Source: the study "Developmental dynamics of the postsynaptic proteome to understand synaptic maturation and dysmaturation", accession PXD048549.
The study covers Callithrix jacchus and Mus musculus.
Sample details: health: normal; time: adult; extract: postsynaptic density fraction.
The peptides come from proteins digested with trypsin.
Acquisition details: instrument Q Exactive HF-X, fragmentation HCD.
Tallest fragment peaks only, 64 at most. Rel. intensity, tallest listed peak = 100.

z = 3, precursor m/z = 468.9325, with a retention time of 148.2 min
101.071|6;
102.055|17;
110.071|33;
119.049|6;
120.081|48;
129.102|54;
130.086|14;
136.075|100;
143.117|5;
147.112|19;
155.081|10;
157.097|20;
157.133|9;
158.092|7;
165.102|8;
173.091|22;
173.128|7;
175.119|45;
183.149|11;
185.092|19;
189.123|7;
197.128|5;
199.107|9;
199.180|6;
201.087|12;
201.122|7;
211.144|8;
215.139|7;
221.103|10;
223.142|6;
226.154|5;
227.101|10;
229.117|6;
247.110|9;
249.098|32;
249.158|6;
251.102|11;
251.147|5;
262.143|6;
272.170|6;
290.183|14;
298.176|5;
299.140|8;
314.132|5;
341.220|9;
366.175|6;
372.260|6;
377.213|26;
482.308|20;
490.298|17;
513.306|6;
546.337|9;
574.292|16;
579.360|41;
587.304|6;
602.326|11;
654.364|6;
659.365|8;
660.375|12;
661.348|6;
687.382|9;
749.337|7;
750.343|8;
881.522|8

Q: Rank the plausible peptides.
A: SPEPLSSKPPLPR (0.99)

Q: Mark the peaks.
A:
| m/z | ion |
|---|---|
| 175.119 | y1 |
| 272.170 | y2 |
| 482.308 | y4 |
| 579.360 | y5 |
| 290.183 | y5++ |
| 881.522 | y8 |
| 185.092 | b2 |
| 314.132 | b3 |
| 158.092 | y1-NH3 |
| 157.097 | a2 |
| 298.176 | int PLS |
| 513.306 | int PLSSK |
| 102.055 | imm E |

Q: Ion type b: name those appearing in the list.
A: b2 and b3.